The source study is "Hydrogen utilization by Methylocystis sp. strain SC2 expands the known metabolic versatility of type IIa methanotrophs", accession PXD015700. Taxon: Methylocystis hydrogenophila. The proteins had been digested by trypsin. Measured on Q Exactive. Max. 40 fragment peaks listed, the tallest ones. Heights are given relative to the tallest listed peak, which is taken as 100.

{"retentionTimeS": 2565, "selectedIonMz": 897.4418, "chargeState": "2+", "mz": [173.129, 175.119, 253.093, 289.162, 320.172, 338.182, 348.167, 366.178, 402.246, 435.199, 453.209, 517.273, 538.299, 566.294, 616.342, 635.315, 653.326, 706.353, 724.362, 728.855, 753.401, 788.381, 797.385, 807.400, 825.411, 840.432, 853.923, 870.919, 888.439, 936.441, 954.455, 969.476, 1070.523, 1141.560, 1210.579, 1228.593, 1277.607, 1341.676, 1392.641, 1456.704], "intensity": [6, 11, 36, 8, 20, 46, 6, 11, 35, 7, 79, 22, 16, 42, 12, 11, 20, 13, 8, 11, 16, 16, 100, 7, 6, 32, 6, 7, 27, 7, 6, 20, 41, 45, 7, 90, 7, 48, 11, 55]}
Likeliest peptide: SLHDLSATESHVDLNR (prob. 0.99)
Theoretical neutral mass: 1792.8704 Da
Precursor mass error: -0.7 ppm
Bond coverage: 15 of 15
Source protein: Aspartyl/glutamyl-tRNA(Asn/Gln) amidotransferase subunit B (gatB, A0ABX6EMG2)
Position in protein: 146-161
Measured neutral mass: 1792.869 Da
Residues whose order the peaks leave open: none
Peak annotations: 173.13 [a2], 175.12 [y1], 253.09 [int(HD)], 289.16 [y2], 320.17 [b3-H2O], 338.18 [b3], 366.18 [int(LHD)], 402.25 [y3], 435.20 [b4-H2O], 453.21 [b4], 517.27 [y4], 538.30 [a5], 566.29 [b5], 616.34 [y5], 635.32 [b6-H2O], 653.33 [b6], 706.35 [b7-H2O], 724.36 [b7], 728.86 [y13++], 753.40 [y6], 788.38 [y14-H2O++], 797.39 [y14++], 807.40 [b8-H2O], 825.41 [b8], 840.43 [y7], 853.92 [y15++], 888.44 [parent-H2O++], 936.44 [b9-H2O], 954.46 [b9], 969.48 [y8], 1070.52 [y9], 1141.56 [y10], 1210.58 [y11-H2O], 1228.59 [y11], 1277.61 [b12], 1341.68 [y12], 1392.64 [b13], 1456.70 [y13]